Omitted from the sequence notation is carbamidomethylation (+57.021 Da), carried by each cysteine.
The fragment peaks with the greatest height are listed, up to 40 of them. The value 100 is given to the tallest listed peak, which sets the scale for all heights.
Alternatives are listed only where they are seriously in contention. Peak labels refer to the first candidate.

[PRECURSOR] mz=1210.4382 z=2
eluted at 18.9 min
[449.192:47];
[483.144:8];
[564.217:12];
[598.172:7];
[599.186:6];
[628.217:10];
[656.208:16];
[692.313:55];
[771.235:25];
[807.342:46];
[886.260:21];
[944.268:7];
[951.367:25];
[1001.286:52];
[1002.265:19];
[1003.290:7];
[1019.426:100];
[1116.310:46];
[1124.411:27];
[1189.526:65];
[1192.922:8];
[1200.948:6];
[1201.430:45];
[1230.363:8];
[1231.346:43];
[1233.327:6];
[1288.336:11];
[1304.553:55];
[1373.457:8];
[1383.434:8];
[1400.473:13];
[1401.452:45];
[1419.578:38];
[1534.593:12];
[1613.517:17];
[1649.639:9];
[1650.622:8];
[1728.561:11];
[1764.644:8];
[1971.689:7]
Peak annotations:
ion	m/z
y3 +NCR	449.192
y4 +D	564.217
y5 +K	692.313
y6 +D	807.342
y8 +PD	1019.426
y10 +GI	1189.526
y11 +D	1304.553
y12 +N(deam)	1419.578
y13 +D	1534.593
y14 +D	1649.639
y15 +D	1764.644
y16²⁺ +H	951.367
y19²⁺ +ACD	1124.411
b6	656.208
b7 +D	771.235
b8 +D	886.260
b9 +D	1001.286
b10 +N(deam)	1116.310
b11 +D	1231.346
b13 +GI	1401.452
b15 +PD	1613.517
b16 +D	1728.561
b18 +KD	1971.689
b13-H2O	1383.434
a6	628.217
a13	1373.457
precursor-H2O²⁺	1201.430
int(DHDD)	483.144
Top hit: GDACDHDDDN(deam)DGIPDDKDNCR
ID confidence: 0.99
Mass error: +2.4 ppm
Organism: Homo sapiens
Neutral mass: 2418.862 Da
Order not fixed by the main ion series: G1-D2, A3-D5, G12-I13, P14-D15, N19-R21

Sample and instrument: This one is from Homo sapiens. Sample conditions: material: peripheral blood mononuclear cell nuclear extract; treatment: none (nuclear proteome); extract: nuclear extract, FASP digest; method: label-free, SAX fractionation; fraction: SAX pH 3. Protein digestion was performed with trypsin. How were the ions fragmented? By HCD.